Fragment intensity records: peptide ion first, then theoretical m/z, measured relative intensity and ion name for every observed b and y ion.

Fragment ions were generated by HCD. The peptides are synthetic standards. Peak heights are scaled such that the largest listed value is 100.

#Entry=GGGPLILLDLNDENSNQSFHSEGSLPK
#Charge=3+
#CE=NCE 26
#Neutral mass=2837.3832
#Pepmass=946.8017
#Ion m/z	I	Ion
115.050	1	b2
147.113	1	y1
172.072	1	b3
244.166	30	y2
269.124	6	b4
357.250	4	y3
382.208	42	b5
427.722	1	y8 2+
444.282	1	y4
495.293	53	b6
501.303	7	y5
544.772	1	y10 2+
608.377	24	b7
608.801	1	y11 2+
630.346	3	y6
665.823	2	y12 2+
709.339	2	y13 2+
717.378	10	y7
721.461	10	b8
766.360	4	y14 2+
830.882	6	y15 2+
836.488	3	b9
854.437	8	y8
888.395	8	y16 2+
945.417	19	y17 2+
949.572	2	b10
1001.505	4	y9
1001.959	23	y18 2+
1059.472	46	y19 2+
1063.615	1	b11
1088.537	6	y10
1116.014	61	y20 2+
1172.556	100	y21 2+
1178.642	1	b12
1216.596	3	y11
1229.098	19	y22 2+
1285.640	2	y23 2+
1298.120	1	b25 2+
1307.684	1	b13
1330.639	2	y12
1334.167	1	y24 2+
1417.671	3	y13
1531.714	3	y14
1660.756	2	y15
1775.783	1	y16
1889.826	1	y17
END

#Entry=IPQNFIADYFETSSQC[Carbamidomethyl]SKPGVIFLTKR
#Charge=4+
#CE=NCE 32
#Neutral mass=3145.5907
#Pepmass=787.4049
#Ion m/z	I	Ion
175.119	59	y1
211.144	28	b2
332.711	5	y5 2+
339.203	9	b3
389.253	7	y6 2+
404.262	14	y3
453.246	4	b4
469.271	10	y12 3+
515.824	19	y9 2+
517.346	10	y4
540.968	5	y14 3+
579.872	7	y10 2+
600.314	28	b5
623.388	6	y11 2+
664.414	28	y5
703.403	44	y12 2+
713.398	9	b6
767.432	23	y13 2+
777.498	13	y6
784.435	8	b7
810.948	58	y14 2+
854.464	57	y15 2+
899.462	17	b8
904.988	87	y16 2+
969.509	100	y17 2+
1030.641	85	y9
1043.043	36	y18 2+
1124.575	21	y19 2+
1182.089	20	y20 2+
1217.607	42	y21 2+
1245.768	8	y11
1274.149	13	y22 2+
1347.683	14	y23 2+
1405.798	11	y12
END

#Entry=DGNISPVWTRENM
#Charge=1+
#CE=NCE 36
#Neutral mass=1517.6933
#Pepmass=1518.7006
#Ion m/z	I	Ion
287.099	11	b3
400.183	6	b4
487.215	9	b5
549.245	11	y4
584.267	6	b6
650.293	8	y5
683.336	9	b7
836.372	10	y6
869.415	7	b8
970.463	3	b9
1032.493	17	y8
1119.525	9	y9
1126.564	11	b10
1232.609	5	y10
1255.607	8	b11
1369.650	7	b12
1403.674	100	y12
END

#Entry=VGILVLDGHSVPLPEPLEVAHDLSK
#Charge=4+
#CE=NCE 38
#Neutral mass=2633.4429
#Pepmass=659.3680
#Ion m/z	I	Ion
147.113	37	y1
157.097	39	b2
234.145	35	y2
270.181	88	b3
300.159	8	y8 3+
300.161	8	y5 2+
347.229	29	y3
383.265	25	b4
385.214	9	y7 2+
462.256	50	y4
545.816	6	b11 2+
554.803	61	y10 2+
599.315	75	y5
667.851	9	y12 2+
670.352	79	y6
769.420	49	y7
822.454	14	y15 2+
898.463	73	y8
991.557	21	b10
1011.547	38	y9
1090.625	16	b11
1108.600	100	y10
1144.618	11	b22 2+
1237.642	10	y11
END

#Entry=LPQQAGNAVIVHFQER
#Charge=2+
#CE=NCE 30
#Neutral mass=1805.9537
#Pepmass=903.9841
#Ion m/z	I	Ion
175.119	12	y1
211.144	13	b2
304.162	3	y2
339.203	10	b3
432.220	14	y3
467.261	31	b4
538.298	21	b5
579.289	33	y4
595.320	4	b6
709.363	4	b7
716.347	68	y5
734.886	9	y13 2+
780.400	11	b8
798.916	19	y14 2+
815.416	53	y6
847.442	100	y15 2+
879.468	20	b9
928.500	56	y7
992.552	9	b10
1027.568	42	y8
1091.621	9	b11
1098.605	31	y9
1212.648	16	y10
1228.680	10	b12
1269.670	59	y11
1340.707	47	y12
1375.748	3	b13
1468.766	21	y13
1596.824	15	y14
END

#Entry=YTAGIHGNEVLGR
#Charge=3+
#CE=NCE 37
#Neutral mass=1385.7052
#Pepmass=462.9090
#Ion m/z	I	Ion
175.119	15	y1
232.140	10	y2
265.118	6	b2
345.224	15	y3
441.233	74	y8 2+
444.293	15	y4
497.775	2	y9 2+
526.286	5	y10 2+
561.804	9	y11 2+
573.336	7	y5
612.328	4	y12 2+
687.378	17	y6
744.400	100	y7
881.459	38	y8
943.427	1	b9
994.543	1	y9
1051.564	4	y10
END

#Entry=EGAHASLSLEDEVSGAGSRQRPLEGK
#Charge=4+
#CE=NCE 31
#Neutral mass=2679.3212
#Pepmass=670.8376
#Ion m/z	I	Ion
147.113	1	y1
187.071	1	b2
204.134	5	y2
333.664	1	b7 2+
377.180	2	b8 2+
395.167	3	b4
433.722	2	b9 2+
448.244	1	y13 3+
466.204	5	b5
481.267	5	y14 3+
498.243	4	b10 2+
524.281	2	y15 3+
543.314	1	y5
553.237	3	b6
555.757	8	b11 2+
562.624	7	y16 3+
564.318	2	y10 2+
599.836	2	y11 2+
605.638	3	y17 3+
620.278	4	b12 2+
628.347	22	y12 2+
643.333	3	y18 3+
666.321	18	b7
669.812	1	b13 2+
671.863	100	y13 2+
721.397	51	y14 2+
753.353	27	b8
783.391	1	b23 3+
785.918	27	y15 2+
826.405	3	b24 3+
843.432	67	y16 2+
845.413	2	b25 3+
866.437	10	b9
907.953	35	y17 2+
964.495	4	y18 2+
995.479	5	b10
1008.011	3	y19 2+
1110.506	5	b11
1239.549	6	b12
END